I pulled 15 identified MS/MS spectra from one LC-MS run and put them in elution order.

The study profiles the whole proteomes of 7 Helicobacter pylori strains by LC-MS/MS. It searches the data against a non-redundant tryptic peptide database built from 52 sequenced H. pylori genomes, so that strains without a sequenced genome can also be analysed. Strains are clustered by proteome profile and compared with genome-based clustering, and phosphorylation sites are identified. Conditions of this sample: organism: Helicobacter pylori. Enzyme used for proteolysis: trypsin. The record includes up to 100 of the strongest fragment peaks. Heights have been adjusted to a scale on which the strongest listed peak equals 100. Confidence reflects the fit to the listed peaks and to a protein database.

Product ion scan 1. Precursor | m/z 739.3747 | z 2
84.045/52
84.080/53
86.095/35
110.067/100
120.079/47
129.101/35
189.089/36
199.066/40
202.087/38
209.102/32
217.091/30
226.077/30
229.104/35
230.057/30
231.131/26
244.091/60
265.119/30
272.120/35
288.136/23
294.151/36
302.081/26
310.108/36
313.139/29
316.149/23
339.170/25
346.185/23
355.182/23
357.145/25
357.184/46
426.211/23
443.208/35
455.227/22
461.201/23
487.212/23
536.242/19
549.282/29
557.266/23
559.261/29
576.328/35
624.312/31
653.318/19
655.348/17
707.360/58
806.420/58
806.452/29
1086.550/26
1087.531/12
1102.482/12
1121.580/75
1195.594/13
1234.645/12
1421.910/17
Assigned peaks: [(707.360, "y7"), (806.420, "y8"), (1121.580, "y11"), (1234.645, "y12"), (244.091, "b2"), (339.170, "b3-H2O"), (84.045, "imm. E-H2O"), (86.095, "imm. L/I")]
Rank 1: NEISEVVMVGGSTR, probability 90%
Source protein: Chaperone protein DnaK (dnaK, P55994)
Residues: 326-339

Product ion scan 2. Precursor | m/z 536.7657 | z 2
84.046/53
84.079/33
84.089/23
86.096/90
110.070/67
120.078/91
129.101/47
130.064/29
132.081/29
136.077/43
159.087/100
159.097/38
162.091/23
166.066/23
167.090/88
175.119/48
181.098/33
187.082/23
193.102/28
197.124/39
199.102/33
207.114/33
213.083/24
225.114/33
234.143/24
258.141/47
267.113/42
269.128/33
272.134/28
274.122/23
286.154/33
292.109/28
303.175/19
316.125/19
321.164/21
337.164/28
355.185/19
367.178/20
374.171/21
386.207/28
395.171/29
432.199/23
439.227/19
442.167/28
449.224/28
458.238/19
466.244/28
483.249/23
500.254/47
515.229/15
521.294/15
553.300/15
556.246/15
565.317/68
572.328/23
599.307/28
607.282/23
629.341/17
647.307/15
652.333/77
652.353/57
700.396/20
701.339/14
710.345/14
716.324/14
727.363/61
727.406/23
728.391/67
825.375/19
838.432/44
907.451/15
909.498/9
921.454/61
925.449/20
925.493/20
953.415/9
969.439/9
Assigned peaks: [(175.119, "y1"), (303.175, "y2"), (466.244, "y3"), (565.317, "y4"), (652.333, "y5"), (838.432, "y6"), (925.449, "y7"), (607.282, "b5"), (286.154, "y2-NH3"), (907.451, "y7-H2O"), (207.114, "a2"), (120.078, "imm. F"), (136.077, "imm. Y")]
Rank 1: FSWSVYQR, probability 99%

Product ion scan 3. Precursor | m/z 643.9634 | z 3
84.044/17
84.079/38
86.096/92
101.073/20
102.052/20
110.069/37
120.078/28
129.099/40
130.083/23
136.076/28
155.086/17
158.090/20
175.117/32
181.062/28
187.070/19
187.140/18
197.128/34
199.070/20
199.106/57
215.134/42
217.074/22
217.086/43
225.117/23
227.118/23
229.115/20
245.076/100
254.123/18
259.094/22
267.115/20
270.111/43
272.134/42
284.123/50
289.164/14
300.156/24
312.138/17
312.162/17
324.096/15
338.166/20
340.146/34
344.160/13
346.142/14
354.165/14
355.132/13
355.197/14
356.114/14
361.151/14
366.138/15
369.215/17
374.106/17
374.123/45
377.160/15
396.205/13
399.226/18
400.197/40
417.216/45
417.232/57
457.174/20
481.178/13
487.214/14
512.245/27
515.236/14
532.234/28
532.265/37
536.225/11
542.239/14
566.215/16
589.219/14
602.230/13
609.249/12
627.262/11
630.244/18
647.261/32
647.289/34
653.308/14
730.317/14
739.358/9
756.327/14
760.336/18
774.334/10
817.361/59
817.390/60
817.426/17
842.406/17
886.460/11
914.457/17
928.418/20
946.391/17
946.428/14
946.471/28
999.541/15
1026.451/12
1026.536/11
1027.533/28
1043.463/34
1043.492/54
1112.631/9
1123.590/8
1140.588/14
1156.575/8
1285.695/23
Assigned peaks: [(175.117, "y1"), (289.164, "y2"), (417.216, "y3"), (647.261, "y5"), (817.390, "y7"), (946.428, "y8"), (1043.463, "y9"), (1156.575, "y10"), (245.076, "b2"), (374.123, "b3"), (602.230, "b5"), (158.090, "y1-NH3"), (272.134, "y2-NH3"), (400.197, "y3-NH3"), (630.244, "y5-NH3"), (928.418, "y8-H2O"), (1026.451, "y9-NH3"), (356.114, "b3-H2O"), (217.086, "a2"), (284.123, "internal PEG"), (300.156, "internal IDA"), (627.262, "internal PEGIDD"), (84.044, "imm. E-H2O"), (86.096, "imm. L/I")]
Rank 1: DEEIDATIPEGIDDQNR, probability 99%
Source protein: Chaperone protein DnaJ (dnaJ, A0A1Q2PQG5)
Residues: 207-223

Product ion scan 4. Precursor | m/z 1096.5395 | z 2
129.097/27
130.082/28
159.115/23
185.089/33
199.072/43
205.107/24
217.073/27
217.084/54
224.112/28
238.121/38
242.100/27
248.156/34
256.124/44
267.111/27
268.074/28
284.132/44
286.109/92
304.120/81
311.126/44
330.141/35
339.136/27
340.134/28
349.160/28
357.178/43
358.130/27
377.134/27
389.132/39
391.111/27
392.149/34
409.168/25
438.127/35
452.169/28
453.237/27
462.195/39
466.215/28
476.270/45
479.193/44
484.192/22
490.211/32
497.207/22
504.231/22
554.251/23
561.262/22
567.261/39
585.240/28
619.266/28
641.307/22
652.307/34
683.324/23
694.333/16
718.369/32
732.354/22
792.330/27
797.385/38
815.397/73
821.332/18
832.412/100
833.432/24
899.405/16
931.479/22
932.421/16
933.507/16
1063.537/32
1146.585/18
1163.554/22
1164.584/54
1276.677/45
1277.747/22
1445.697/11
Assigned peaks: [(248.156, "y2"), (476.270, "y4"), (718.369, "y7"), (832.412, "y8"), (931.479, "y9"), (1163.554, "y11"), (217.084, "b2"), (490.211, "b5"), (815.397, "y8-NH3"), (199.072, "b2-H2O")]
Rank 1: TDSVSNGPSALTMVNGGQDLTK, probability 90%
Source protein: Flagellin A (flaA, P0A0S1)
Residues: 311-332

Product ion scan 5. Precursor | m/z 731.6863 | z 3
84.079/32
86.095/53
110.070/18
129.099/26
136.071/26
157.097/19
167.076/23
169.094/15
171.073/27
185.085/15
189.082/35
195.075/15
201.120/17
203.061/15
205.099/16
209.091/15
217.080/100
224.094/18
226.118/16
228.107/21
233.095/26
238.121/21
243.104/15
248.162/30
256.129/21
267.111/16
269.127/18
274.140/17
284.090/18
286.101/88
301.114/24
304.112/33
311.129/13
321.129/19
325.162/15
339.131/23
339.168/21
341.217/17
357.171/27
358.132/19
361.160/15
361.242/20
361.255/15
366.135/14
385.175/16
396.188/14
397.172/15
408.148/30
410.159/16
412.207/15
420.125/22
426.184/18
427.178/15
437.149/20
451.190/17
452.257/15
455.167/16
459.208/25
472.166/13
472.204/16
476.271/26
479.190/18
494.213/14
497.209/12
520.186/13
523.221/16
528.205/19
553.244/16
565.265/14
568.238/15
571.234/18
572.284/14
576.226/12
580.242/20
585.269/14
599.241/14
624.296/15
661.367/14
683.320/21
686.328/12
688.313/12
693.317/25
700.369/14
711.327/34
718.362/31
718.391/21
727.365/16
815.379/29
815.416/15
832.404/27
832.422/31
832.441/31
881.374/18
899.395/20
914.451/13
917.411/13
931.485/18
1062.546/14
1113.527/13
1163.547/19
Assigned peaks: [(248.162, "y2"), (361.242, "y3"), (476.271, "y4"), (718.362, "y7"), (832.422, "y8"), (931.485, "y9"), (1062.546, "y10"), (217.080, "b2"), (304.112, "b3"), (700.369, "y7-H2O"), (815.379, "y8-NH3"), (914.451, "y9-NH3"), (286.101, "b3-H2O"), (385.175, "b4-H2O"), (472.204, "b5-H2O"), (1113.527, "b12-H2O"), (256.129, "internal PSA"), (274.140, "internal SVS"), (301.114, "internal GQD"), (84.079, "imm. K-NH3"), (86.095, "imm. L/I")]
Rank 1: TDSVSDGPSALTMVNGGQDLTK, probability 90%
Source protein: Flagellin (AA973_03590, A0A1A9HAX2)
Residues: 311-332

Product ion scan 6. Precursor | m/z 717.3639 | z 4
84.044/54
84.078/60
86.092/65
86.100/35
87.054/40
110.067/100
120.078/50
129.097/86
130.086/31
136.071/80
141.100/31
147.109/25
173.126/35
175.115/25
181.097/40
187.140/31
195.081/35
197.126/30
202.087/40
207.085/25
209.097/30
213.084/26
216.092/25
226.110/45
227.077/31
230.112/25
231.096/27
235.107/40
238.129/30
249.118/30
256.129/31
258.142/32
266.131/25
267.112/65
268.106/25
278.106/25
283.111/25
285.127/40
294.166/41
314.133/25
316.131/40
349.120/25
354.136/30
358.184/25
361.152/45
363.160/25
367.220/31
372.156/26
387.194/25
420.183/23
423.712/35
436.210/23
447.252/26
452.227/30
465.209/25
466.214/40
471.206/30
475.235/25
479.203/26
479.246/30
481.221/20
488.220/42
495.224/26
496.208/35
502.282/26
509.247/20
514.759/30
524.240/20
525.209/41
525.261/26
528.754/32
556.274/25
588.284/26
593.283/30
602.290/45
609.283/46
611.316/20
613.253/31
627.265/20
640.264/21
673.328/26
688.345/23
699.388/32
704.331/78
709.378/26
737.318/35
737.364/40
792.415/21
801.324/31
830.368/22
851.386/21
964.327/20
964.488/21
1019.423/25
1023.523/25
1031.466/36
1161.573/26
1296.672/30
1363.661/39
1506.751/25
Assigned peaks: [(851.386, "y6"), (964.488, "y7"), (358.184, "b3"), (609.283, "b5"), (488.220, "b8^2"), (602.290, "b10^2"), (704.331, "b12^2"), (130.086, "y1-NH3"), (556.274, "y4-H2O"), (528.754, "b9-H2O^2"), (593.283, "b10-H2O^2"), (84.044, "imm. E-H2O"), (87.054, "imm. N")]
Rank 1: SNRHNQHTVEFGVVVPTIYNTYYK, probability 90%

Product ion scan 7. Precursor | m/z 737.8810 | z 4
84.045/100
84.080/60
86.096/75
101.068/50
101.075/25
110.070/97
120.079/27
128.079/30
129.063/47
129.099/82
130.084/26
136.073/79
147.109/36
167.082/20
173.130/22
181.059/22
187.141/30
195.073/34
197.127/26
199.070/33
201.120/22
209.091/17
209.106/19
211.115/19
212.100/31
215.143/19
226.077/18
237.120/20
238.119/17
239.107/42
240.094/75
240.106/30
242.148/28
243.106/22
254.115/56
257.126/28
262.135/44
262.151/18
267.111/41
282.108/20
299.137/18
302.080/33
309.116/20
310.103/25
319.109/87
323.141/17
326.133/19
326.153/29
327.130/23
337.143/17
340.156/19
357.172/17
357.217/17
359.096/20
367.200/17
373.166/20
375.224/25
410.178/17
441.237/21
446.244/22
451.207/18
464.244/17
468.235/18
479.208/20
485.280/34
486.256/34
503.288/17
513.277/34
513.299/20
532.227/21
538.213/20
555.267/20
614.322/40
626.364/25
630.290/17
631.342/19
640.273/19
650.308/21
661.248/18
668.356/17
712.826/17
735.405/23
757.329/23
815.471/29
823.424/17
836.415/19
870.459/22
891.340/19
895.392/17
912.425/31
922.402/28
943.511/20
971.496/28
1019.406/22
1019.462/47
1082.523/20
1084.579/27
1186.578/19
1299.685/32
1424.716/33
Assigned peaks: [(262.135, "y2"), (375.224, "y3"), (503.288, "y4"), (631.342, "y5"), (815.471, "y7"), (943.511, "y8"), (257.126, "b2"), (357.217, "y3-H2O"), (485.280, "y4-H2O"), (486.256, "y4-NH3"), (614.322, "y5-NH3"), (240.094, "b2-NH3"), (327.130, "b3-NH3"), (84.045, "imm. E-H2O"), (84.080, "imm. K-NH3"), (86.096, "imm. L/I"), (110.070, "imm. H")]
Rank 1: QQSQTLEDLRNEIHANQQAIQQLDK, probability 90%

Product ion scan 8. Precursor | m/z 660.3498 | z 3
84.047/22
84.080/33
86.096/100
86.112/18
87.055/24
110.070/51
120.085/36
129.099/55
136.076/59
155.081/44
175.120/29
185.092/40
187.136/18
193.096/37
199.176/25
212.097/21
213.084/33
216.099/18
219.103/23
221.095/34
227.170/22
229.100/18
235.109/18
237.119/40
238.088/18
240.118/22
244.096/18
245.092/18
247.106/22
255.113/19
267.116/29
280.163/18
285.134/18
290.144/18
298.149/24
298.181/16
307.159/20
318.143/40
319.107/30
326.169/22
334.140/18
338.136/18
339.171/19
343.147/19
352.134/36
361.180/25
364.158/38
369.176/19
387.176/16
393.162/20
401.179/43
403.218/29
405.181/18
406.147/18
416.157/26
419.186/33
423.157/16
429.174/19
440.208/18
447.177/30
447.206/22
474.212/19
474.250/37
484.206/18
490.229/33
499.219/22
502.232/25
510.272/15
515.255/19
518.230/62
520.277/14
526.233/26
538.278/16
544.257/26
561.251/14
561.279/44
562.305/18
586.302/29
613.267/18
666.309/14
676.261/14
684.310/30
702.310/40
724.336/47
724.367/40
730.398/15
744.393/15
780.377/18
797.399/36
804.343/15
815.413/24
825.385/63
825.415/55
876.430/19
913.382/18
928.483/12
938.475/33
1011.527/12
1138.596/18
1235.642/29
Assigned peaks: [(175.120, "y1"), (474.250, "y4"), (561.279, "y5"), (724.336, "y6"), (825.385, "y7"), (938.475, "y8"), (1138.596, "y10"), (1235.642, "y11"), (744.393, "b7"), (928.483, "b9"), (544.257, "y5-NH3"), (86.096, "imm. L/I"), (87.055, "imm. N"), (136.076, "imm. Y")]
Rank 1: LIPGYEAPSILTYSANNR, probability 99%
Source protein: Glutamine synthetase (glnA, P94845)
Residues: 332-349

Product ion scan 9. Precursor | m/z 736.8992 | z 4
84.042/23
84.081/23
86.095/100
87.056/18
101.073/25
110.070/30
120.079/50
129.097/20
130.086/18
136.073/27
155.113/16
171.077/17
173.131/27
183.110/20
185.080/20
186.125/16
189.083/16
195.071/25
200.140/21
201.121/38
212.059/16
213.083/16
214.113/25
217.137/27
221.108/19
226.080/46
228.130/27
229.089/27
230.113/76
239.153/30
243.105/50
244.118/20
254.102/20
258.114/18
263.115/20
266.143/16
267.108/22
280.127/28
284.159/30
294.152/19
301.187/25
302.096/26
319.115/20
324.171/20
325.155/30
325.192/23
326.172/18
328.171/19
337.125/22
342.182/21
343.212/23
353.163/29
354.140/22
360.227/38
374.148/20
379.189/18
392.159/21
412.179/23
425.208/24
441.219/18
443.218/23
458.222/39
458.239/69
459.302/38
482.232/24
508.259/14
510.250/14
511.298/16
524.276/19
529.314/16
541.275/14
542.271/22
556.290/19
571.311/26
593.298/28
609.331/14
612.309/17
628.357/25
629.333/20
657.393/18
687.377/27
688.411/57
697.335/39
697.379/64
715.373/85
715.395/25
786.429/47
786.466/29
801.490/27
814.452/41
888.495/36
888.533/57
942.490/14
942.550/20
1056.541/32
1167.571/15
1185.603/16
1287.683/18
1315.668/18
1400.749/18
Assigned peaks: [(360.227, "y3"), (459.302, "y4"), (688.411, "y6"), (801.490, "y7"), (888.533, "y8"), (715.395, "y13^2"), (343.212, "b3"), (458.239, "b4"), (571.311, "b5"), (628.357, "b6"), (715.373, "b7"), (814.452, "b8"), (942.490, "b9"), (1056.541, "b10"), (1315.668, "b12"), (130.086, "y1-NH3"), (239.153, "b2-NH3"), (120.079, "b2-NH3^2"), (441.219, "b4-NH3"), (221.108, "b4-NH3^2"), (697.379, "b7-H2O"), (1167.571, "b11-NH3"), (342.182, "internal VQN"), (84.081, "imm. K-NH3"), (86.095, "imm. L/I"), (87.056, "imm. N"), (101.073, "imm. Q")]
Rank 1: VRSDLGSVQNQMISTVNNISITQVNVK, probability 99%
Source protein: Flagellin A (flaA, P0A0S1)
Residues: 437-463

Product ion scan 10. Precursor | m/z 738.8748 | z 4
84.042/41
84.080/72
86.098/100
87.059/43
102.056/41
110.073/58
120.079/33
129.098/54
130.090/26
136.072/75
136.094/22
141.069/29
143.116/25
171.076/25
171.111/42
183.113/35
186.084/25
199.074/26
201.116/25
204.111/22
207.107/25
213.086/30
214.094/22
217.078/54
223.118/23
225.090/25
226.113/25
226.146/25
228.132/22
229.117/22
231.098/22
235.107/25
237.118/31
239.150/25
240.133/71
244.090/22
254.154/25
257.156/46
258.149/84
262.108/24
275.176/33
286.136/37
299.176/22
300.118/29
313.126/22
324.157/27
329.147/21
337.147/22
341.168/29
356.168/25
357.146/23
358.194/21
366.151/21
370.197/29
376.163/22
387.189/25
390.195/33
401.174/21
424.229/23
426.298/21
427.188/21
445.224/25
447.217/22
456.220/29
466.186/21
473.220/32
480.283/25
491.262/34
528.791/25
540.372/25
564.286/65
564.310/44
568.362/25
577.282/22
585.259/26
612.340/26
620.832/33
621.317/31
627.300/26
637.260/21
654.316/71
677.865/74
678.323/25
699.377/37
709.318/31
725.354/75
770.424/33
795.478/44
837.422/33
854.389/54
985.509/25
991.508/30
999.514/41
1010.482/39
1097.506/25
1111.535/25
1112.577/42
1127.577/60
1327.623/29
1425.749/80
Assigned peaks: [(275.176, "y2"), (390.195, "y3"), (654.316, "y5"), (725.354, "y6"), (854.389, "y7"), (1010.482, "y9"), (1111.535, "y10"), (1327.623, "y12"), (985.509, "b9"), (1127.577, "b11"), (564.286, "b11^2"), (620.832, "b12^2"), (677.865, "b13^2"), (1425.749, "b14"), (258.149, "y2-NH3"), (237.118, "y4-H2O^2"), (171.076, "b3-NH3^2"), (427.188, "b4-H2O"), (991.508, "b20-H2O^2"), (387.189, "internal ETGV"), (84.080, "imm. K-NH3"), (86.098, "imm. L/I"), (102.056, "imm. E")]
Rank 1: KNDSDGRLVAAINAVTSETGVEAYTDQK, probability 90%
Source protein: Flagellin A (flaA, P0A0S1)
Residues: 267-294

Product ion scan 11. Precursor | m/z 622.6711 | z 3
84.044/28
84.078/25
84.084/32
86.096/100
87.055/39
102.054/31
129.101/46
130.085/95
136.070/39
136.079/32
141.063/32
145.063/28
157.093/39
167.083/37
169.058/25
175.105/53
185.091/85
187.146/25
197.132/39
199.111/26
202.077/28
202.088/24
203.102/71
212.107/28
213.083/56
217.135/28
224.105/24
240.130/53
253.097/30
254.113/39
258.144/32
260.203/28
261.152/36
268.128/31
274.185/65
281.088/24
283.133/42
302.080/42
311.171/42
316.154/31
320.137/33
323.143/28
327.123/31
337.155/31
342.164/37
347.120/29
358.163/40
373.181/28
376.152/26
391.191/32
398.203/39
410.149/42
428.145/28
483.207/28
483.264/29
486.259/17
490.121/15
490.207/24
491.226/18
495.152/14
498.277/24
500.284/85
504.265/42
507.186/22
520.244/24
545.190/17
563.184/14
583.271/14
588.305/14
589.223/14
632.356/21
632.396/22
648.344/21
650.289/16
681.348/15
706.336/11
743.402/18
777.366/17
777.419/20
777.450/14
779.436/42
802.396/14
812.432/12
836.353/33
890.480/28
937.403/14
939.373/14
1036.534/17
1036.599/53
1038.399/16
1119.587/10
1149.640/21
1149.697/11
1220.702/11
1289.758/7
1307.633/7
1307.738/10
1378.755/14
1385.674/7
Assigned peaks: [(504.265, "y4"), (632.356, "y5"), (779.436, "y6"), (1149.640, "y10"), (1220.702, "y11"), (1307.738, "y12"), (1378.755, "y13"), (203.102, "b2"), (129.101, "y1-H2O"), (130.085, "y1-NH3"), (486.259, "y4-H2O"), (185.091, "b2-H2O"), (175.105, "a2"), (84.044, "imm. E-H2O"), (86.096, "imm. L/I"), (102.054, "imm. E")]
Rank 1: TTEGVASAIGSIFKDEIK, probability 90%
Source protein: Phosphate acyltransferase (plsX, O24993)
Residues: 230-247

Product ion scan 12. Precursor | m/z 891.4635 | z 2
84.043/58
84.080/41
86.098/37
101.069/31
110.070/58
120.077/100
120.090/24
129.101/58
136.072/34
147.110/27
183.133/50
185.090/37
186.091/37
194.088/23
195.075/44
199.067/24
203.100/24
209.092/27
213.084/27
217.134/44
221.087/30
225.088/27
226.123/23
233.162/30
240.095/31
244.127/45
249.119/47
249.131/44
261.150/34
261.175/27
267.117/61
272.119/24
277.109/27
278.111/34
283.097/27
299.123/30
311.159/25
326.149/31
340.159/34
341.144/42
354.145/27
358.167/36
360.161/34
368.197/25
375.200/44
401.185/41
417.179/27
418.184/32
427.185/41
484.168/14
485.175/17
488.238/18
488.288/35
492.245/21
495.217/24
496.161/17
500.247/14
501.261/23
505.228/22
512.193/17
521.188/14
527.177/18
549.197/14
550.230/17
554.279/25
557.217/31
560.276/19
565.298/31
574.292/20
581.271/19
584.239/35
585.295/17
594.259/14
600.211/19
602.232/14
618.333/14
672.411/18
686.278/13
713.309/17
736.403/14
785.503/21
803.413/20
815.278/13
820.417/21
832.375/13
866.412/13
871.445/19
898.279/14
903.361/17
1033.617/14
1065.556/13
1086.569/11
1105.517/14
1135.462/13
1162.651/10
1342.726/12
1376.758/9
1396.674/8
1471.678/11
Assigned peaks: [(147.110, "y1"), (375.200, "y3"), (488.288, "y4"), (672.411, "y6"), (785.503, "y7"), (1033.617, "y9"), (1162.651, "y10"), (244.127, "y2-NH3"), (358.167, "y3-NH3"), (249.119, "a2"), (84.080, "imm. K-NH3"), (86.098, "imm. L/I")]
Rank 1: FEQNTETFLALLNNK, probability 90%

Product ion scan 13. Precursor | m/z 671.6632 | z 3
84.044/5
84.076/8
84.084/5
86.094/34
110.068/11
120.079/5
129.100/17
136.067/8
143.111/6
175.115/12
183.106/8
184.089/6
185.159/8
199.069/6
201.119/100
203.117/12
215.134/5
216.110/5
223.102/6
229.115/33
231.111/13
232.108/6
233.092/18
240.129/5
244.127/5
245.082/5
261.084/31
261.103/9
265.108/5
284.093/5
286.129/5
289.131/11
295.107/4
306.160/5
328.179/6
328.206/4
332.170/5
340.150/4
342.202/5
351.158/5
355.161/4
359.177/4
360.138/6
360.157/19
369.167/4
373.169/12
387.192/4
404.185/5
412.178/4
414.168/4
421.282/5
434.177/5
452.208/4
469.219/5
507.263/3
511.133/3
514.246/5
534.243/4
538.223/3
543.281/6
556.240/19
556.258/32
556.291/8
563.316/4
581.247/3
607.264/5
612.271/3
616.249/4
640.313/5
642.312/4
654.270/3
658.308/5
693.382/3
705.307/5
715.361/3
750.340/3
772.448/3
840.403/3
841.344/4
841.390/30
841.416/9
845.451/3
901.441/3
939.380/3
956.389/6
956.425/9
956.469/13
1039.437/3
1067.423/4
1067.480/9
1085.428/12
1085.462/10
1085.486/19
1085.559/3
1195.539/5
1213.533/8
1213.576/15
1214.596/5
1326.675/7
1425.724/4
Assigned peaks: [(306.160, "y2"), (469.219, "y3"), (556.258, "y4"), (841.390, "y7"), (956.425, "y8"), (1085.462, "y9"), (1213.533, "y10"), (1425.724, "y12"), (229.115, "b2"), (289.131, "y2-NH3"), (939.380, "y8-NH3"), (1195.539, "y10-H2O"), (342.202, "internal EVI"), (360.157, "internal VME"), (84.044, "imm. E-H2O"), (86.094, "imm. L/I")]
Rank 1: DLVMEVIKEDGIDSYMR, probability 99%

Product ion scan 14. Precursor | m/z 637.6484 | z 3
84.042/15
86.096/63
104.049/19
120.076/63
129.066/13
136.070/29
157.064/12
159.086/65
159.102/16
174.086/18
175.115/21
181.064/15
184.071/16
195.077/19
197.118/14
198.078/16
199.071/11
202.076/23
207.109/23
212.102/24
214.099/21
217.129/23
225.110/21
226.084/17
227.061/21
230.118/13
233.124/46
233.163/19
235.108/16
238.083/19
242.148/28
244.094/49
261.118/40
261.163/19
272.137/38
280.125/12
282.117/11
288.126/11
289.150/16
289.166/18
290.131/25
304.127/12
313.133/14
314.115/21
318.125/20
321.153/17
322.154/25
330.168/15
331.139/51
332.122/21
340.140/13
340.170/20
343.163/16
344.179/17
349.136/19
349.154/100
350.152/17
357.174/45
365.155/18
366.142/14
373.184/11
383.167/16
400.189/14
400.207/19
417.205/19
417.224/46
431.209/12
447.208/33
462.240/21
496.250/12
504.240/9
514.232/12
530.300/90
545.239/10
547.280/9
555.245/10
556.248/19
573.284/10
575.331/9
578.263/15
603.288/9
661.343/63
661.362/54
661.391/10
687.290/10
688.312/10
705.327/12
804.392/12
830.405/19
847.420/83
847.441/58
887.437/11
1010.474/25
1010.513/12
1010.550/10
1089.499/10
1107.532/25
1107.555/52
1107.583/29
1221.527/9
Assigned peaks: [(289.166, "y2"), (417.224, "y3"), (530.300, "y4"), (661.343, "y5"), (847.420, "y6"), (1010.474, "y7"), (1107.532, "y8"), (349.154, "b3"), (462.240, "b4"), (705.327, "b6"), (804.392, "b7"), (272.137, "y2-NH3"), (400.189, "y3-NH3"), (830.405, "y6-NH3"), (184.071, "b2-H2O"), (331.139, "b3-H2O"), (332.122, "b3-NH3"), (174.086, "a2"), (321.153, "a3"), (343.163, "internal QDV"), (447.208, "internal PYW"), (86.096, "imm. L/I")]
Rank 1: NSFLQDVPYWMLQNR, probability 99%

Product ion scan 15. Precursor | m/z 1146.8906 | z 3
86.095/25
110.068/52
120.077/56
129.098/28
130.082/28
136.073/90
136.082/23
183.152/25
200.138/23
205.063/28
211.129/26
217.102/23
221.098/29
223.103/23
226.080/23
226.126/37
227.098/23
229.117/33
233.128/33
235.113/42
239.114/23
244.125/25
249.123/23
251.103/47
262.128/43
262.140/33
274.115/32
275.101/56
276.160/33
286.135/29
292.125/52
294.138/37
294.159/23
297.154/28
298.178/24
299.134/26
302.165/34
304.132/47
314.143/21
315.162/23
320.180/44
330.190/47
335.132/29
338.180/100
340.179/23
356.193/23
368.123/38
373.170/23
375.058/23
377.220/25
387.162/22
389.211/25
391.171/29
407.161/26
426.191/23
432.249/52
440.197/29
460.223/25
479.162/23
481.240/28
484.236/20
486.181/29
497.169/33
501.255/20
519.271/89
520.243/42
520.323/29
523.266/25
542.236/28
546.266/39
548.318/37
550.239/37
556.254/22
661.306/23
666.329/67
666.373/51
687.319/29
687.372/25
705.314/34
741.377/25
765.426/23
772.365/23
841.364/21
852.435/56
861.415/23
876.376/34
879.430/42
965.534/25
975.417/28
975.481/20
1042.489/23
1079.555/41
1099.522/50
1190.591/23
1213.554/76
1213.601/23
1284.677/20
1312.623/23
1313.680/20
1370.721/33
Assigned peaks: [(262.140, "y2"), (432.249, "y4"), (519.271, "y5"), (765.426, "y7"), (852.435, "y8"), (965.534, "y9"), (1079.555, "y10"), (1370.721, "y12"), (338.180, "b3"), (548.318, "b5"), (879.430, "b8"), (1042.489, "b9"), (1099.522, "b10"), (1213.554, "b11"), (1312.623, "b12"), (244.125, "y2-H2O"), (1190.591, "y11-NH3"), (861.415, "b8-H2O"), (520.323, "a5"), (298.178, "internal PIS"), (356.193, "internal QNL"), (497.169, "internal EYGM(+15.99)"), (705.314, "internal PISEDY"), (86.095, "imm. L/I")]
Rank 1: VTHPISEDYGNVFEYGM(+15.99)IYQNLSVFSGLDK, probability 99%